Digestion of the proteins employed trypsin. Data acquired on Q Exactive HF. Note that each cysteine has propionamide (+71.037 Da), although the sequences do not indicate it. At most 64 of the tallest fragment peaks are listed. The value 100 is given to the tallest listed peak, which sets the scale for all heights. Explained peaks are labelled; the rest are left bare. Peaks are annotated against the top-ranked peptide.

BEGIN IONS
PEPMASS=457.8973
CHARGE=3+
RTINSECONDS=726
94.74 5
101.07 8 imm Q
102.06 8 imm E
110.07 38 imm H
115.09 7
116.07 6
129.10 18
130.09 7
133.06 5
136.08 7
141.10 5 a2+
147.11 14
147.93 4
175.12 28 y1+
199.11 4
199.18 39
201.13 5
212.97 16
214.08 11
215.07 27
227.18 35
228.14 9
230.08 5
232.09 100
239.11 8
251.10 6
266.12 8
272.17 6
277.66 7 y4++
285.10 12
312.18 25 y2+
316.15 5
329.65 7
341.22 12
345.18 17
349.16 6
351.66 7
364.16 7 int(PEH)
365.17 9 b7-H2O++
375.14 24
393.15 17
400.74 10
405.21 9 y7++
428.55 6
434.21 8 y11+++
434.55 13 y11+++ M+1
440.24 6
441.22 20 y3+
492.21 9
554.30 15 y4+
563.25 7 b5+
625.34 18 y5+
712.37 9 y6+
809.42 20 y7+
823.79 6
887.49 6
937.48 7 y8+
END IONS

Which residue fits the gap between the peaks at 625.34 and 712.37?
Between the peaks lies a gap of 87.03, matching serine (S), for which the residue mass is 87.03.

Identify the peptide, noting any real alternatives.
{"APEHQPSALEHR": 0.99}